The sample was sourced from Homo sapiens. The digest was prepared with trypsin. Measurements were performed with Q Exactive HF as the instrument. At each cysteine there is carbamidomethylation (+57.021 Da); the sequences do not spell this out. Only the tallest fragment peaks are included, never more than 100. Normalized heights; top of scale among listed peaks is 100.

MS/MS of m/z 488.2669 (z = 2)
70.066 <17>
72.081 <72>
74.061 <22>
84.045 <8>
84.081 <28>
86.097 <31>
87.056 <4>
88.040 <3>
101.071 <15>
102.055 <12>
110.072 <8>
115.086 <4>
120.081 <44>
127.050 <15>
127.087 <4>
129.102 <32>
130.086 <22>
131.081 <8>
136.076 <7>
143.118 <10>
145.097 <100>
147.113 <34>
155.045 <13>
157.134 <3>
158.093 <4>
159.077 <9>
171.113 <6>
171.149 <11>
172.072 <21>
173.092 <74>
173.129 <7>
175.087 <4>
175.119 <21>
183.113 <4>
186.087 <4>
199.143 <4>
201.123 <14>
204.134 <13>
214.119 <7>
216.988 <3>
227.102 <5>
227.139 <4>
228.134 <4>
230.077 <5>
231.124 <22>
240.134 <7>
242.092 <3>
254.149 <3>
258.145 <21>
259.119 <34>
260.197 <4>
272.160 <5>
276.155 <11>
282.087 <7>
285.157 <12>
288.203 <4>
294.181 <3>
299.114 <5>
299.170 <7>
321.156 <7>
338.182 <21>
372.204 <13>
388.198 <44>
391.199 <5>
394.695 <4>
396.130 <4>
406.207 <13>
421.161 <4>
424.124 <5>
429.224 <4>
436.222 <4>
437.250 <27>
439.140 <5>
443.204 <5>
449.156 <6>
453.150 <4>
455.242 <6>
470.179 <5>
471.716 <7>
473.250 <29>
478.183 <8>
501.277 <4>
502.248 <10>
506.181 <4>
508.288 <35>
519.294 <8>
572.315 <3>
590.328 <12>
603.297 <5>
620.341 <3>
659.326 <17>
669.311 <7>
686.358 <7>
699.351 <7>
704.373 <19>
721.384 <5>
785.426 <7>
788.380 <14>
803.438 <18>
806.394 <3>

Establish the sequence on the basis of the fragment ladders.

For the precursor at m/z 488.2669 in charge state 2+, the neutral mass is 974.519 Da.

The y ladder begins at 19.018 (water plus a proton) and is read from the C-terminus:
y1 147.113: +128.095 = K
y2 204.134: +57.021 = G
y? 406.207: +202.073 = a gap that may be A + M, or D + S (this step gives no order)
y? 519.294: +113.087 = L/I
y? 590.328: +71.034 = A
y? 704.373: +114.045 = N
y? 803.438: +99.065 = V
Last y -> MH+ (whole peptide): 172.09 = a gap that may be A + T (this step gives no order)

b ions: N-terminus first, starting mass one proton (1.007):
b2 173.092: +172.085 = a gap that may be A + T (this step gives no order)
b3 272.160: +99.068 = V

Combined: <172.085>VNAL<202.073>GK. These steps give only the mass of each gap. Each L may be isoleucine.

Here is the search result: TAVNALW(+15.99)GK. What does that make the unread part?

TA accounts for the 172.085 gap (calc. 172.085).
W(+15.99) accounts for the 202.073 gap (calc. 202.074).
The whole peptide comes to 974.519 Da, against 974.519 measured.

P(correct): 0.90
Ions assigned: 147.113 [y1]; 204.134 [y2]; 406.207 [y3]; 519.294 [y4]; 590.328 [y5]; 704.373 [y6]; 803.438 [y7]; 173.092 [b2]; 272.160 [b3]; 129.102 [y1-H2O]; 130.086 [y1-NH3]; 388.198 [y3-H2O]; 429.224 [y8-NH3^2]; 254.149 [b3-H2O]; 74.061 [a1]; 145.097 [a2]; 285.157 [internal AVN]; 299.170 [internal NAL]; 72.081 [immonium V]; 84.081 [immonium K-NH3]; 86.097 [immonium L/I]; 87.056 [immonium N]